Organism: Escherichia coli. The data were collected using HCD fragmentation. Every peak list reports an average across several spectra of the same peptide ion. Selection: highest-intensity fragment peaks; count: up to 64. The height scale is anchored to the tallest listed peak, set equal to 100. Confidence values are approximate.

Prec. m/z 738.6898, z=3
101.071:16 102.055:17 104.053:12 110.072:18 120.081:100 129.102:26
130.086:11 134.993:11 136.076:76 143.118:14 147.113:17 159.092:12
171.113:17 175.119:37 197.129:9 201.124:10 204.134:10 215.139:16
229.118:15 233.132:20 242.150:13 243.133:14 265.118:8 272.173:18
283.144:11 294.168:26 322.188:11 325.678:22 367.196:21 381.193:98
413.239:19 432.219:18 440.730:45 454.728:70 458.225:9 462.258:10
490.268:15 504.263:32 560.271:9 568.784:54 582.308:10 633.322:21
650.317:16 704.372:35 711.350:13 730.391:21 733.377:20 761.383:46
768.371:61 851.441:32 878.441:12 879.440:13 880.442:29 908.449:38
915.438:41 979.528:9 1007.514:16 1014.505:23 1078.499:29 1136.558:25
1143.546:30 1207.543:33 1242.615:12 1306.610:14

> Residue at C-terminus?
Residue: arginine (R).

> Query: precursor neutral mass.
2213.048 Da, i.e. (m/z − 1.00728) × 3.

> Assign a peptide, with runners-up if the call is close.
{"RHPAGNQFVEYFGEM[Oxidation]LFR": 0.99}

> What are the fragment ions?
101.07 -> Q immonium; 102.06 -> E immonium; 104.05 -> M immonium; 110.07 -> H immonium; 120.08 -> F immonium; 136.08 -> Y immonium; 175.12 -> y1; 201.12 -> internal VE-28; 229.12 -> internal VE; 283.14 -> y4-17^2+; 294.17 -> b2; 322.19 -> y2; 381.19 -> b7^2+; 454.73 -> b8^2+; 458.23 -> y7^2+; 462.26 -> b4; 504.26 -> b9^2+; 560.27 -> b10-17^2+; 568.78 -> b10^2+; 582.31 -> y4; 633.32 -> b6; 650.32 -> b11^2+; 704.37 -> y6-64; 711.35 -> y5; 733.38 -> a7; 761.38 -> b7; 768.37 -> y6; 851.44 -> y7-64; 880.44 -> a8; 908.45 -> b8; 915.44 -> y7; 979.53 -> a9; 1007.51 -> b9; 1014.51 -> y8-64; 1078.50 -> y8; 1136.56 -> b10; 1143.55 -> y9-64; 1207.54 -> y9; 1242.62 -> y10-64; 1306.61 -> y10

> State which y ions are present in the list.
y1, y2, y4, y5, y6, y7, y8, y9 and y10.

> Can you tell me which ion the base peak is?
The ion observed at m/z 120.081 is F immonium. It represents the immonium ion of phenylalanine.

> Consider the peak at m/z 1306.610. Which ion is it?
m/z 1306.610 represents y10, namely the last 10 residues (VEYFGEMLFR), charge 1+.